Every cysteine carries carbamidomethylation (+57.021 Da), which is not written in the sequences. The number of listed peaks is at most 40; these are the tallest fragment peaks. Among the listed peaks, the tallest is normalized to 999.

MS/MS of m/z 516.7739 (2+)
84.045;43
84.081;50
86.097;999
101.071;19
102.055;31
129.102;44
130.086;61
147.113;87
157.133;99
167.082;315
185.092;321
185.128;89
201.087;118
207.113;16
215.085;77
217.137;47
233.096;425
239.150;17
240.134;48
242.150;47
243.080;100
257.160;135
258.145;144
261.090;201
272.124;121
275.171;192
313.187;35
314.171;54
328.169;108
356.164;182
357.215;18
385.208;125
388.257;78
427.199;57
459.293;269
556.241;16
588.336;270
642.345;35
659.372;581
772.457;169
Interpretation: EMLAEAIQK (toss-up, 50%) or EMIAEAIQK (toss-up, 50%)
I/L variants: identical fragment masses.
Precursor neutral mass: 1031.533 Da
Marked peaks under the best match: 147.113 (y1 +K), 275.171 (y2 +Q), 388.257 (y3 +I), 459.293 (y4 +A), 588.336 (y5 +E), 659.372 (y6 +A), 772.457 (y7 +L), 261.090 (b2 +EM), 129.102 (y1-H2O), 130.086 (y1-NH3), 257.160 (y2-H2O), 258.145 (y2-NH3), 642.345 (y6-NH3), 243.080 (b2-H2O), 356.164 (b3-H2O), 427.199 (b4-H2O), 556.241 (b5-H2O), 102.055 (a1), 233.096 (a2), 157.133 (internal LA-CO), 185.128 (internal LA), 201.087 (internal AE), 242.150 (internal IQ), 272.124 (internal AEA), 313.187 (internal AIQ), 314.171 (internal LAE), 385.208 (internal LAEA), 84.045 (imm(E-H2O)), 84.081 (imm(K-NH3)), 86.097 (imm(L/I)), 101.071 (imm(Q))

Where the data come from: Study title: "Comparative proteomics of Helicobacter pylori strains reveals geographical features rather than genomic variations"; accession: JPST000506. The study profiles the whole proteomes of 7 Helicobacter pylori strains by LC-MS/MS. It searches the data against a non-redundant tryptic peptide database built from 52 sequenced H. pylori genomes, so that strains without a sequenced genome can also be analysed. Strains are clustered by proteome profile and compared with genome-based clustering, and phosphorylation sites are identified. The sample: organism: Helicobacter pylori. The protease used was trypsin.